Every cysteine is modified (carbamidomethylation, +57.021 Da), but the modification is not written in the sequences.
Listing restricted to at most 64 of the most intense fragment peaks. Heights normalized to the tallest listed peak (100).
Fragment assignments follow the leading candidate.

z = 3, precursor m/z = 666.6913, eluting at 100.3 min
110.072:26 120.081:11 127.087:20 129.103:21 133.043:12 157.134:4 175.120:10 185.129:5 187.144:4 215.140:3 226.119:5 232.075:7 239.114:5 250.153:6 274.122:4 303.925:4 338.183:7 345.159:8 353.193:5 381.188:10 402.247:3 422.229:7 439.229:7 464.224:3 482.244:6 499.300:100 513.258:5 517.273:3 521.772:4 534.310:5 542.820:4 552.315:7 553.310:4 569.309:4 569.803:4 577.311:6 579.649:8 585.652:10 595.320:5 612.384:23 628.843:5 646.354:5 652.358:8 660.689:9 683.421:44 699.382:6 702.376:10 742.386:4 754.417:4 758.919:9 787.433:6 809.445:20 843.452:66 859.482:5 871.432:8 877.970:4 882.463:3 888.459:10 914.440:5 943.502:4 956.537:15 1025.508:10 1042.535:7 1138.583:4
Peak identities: {"y1": 175.120, "y3": 402.247, "y4": 499.300, "y4(2+)": 250.153, "y5": 612.384, "y6": 683.421, "y7": 843.452, "y7(2+)": 422.229, "y8": 956.537, "y9(2+)": 542.820, "y11(2+)": 628.843, "y12(2+)": 702.376, "y13(2+)": 758.919, "y14(2+)": 809.445, "y15(2+)": 877.970, "y15(3+)": 585.652, "b3": 381.188, "b5": 595.320, "b6": 742.386, "b8": 914.440, "b9": 1042.535, "b9(2+)": 521.772, "y9-NH3(2+)": 534.310, "b2-H2O": 226.119, "b4-H2O": 464.224, "b5-H2O": 577.311, "b9-NH3": 1025.508, "b9-NH3(2+)": 513.258, "b10-NH3": 1138.583, "b10-H2O(2+)": 569.309, "b10-NH3(2+)": 569.803, "a3": 353.193, "prec-H2O(3+)": 660.689, "int AI-CO": 157.134, "int AI": 185.129, "int TL-CO": 187.144, "int TL": 215.140, "int CA": 232.075, "int HT": 239.114, "int LC": 274.122, "int LCA": 345.159, "immonium H": 110.072, "immonium F": 120.081, "immonium C(cam)": 133.043}
Top candidate: (carb)-SLHTLFGDKLCAIPNLR
Match confidence: 85%
PTMs: carbamylation on the N-terminus
Mass error: +0.2 ppm
Share of listed intensity explained: 78%
Bonds covered: 13 of 16
From protein: Albumin (Alb, P07724)
Stretches of unproven order: S1-L2, G7-D8, N15-L16

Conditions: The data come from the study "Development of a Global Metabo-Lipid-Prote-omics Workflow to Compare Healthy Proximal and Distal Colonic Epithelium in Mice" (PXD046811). Taxonomy: Mus musculus. Sample details: genotype: wild type; health: healthy. Protein digestion was performed with trypsin. Precursors were fragmented using HCD; instrument: Q Exactive HF-X.